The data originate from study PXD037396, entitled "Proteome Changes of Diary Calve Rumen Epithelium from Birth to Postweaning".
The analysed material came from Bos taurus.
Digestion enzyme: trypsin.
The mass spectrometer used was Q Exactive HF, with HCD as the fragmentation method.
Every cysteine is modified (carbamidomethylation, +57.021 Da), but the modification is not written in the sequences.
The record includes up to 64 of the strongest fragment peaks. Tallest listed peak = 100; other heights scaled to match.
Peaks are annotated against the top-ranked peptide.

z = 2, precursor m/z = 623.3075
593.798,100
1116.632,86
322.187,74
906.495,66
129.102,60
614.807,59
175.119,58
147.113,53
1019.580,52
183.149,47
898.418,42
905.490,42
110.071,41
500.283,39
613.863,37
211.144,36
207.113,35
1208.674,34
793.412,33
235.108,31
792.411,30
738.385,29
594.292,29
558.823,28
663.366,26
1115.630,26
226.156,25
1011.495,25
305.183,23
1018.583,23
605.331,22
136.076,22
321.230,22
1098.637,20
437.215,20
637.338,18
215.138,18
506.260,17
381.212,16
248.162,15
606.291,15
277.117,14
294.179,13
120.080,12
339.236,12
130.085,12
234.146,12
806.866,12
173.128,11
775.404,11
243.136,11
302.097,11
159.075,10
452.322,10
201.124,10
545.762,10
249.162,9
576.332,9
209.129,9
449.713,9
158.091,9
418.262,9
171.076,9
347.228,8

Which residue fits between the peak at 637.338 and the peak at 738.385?
The gap amounts to 101.047; the matching residue is threonine (T) at residue mass 101.048.

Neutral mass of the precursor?
That works out to 1244.600 Da: (m/z − 1.00728) × 2.

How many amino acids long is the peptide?
Residues: 10.

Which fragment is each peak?
175.119 (y1); 500.283 (y4); 637.338 (y5); 738.385 (y6); 898.418 (y7); 449.713 (y7++); 1011.495 (y8); 506.260 (y8++); 235.108 (b2); 158.091 (y1-NH3); 207.113 (a2); 110.071 (immonium H); 136.076 (immonium Y)

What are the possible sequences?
{"AYICTHPLDR": "99%"}

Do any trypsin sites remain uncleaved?
No missed sites.

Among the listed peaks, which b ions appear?
b2.

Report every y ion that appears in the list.
y1, y4, y5, y6, y7 and y8.

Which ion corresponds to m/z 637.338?
Ion: y5. m/z: 637.338. Corresponds to the last 5 residues (HPLDR), charge 1+.